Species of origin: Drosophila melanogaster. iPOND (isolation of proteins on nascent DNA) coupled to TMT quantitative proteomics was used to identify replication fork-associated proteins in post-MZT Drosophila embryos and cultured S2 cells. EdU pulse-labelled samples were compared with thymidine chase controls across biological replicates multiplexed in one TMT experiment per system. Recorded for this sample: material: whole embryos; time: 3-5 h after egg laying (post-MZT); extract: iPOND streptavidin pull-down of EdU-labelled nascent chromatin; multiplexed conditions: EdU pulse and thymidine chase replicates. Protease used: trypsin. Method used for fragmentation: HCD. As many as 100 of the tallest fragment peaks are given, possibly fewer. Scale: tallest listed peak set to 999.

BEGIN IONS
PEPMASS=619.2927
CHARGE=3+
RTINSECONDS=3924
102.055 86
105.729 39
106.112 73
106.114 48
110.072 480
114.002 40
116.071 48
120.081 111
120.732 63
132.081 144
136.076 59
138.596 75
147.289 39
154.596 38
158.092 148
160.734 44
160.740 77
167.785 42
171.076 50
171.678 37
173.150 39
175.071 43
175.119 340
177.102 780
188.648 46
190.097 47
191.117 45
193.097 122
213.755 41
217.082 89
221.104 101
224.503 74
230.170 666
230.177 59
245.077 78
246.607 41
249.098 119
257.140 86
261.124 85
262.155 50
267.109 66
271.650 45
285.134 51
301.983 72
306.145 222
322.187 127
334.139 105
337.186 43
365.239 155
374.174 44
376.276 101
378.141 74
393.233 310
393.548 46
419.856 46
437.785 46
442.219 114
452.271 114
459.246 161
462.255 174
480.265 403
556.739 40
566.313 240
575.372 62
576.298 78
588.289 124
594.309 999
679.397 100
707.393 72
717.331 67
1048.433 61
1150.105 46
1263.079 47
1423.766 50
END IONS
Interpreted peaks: 102.055: imm(E) | 110.072: imm(H) | 120.081: imm(F) | 136.076: imm(Y) | 158.092: y1-NH3 | 175.119: y1 | 217.082: internal-DE-CO | 230.170: cleaved tag | 245.077: internal-DE | 249.098: internal-EH-H2O | 257.140: internal-HF-CO | 267.109: internal-EH | 285.134: internal-HF | 322.187: y2 | 365.239: a1 | 393.233: b1 | 442.219: y3-NH3 | 452.271: a2 | 459.246: y3 | 462.255: b2-H2O | 480.265: b2 | 566.313: a3 | 576.298: b3-H2O | 588.289: y4 | 594.309: b3 | 679.397: a4 | 707.393: b4 | 717.331: y5 | 1048.433: y8
Suggested sequence: (+229.16)-YSNITSDEEEHFR 0.99
PTMs: a TMT 6/10/11-plex tag on the N-terminus; Chemical formula: C77[13C]4H119N20[15N]O29; Precursor error: -1.3 ppm; Explained intensity: 62%; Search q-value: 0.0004; Protein match: DNA replication licensing factor Mcm5 (Mcm5, Q9VGW6)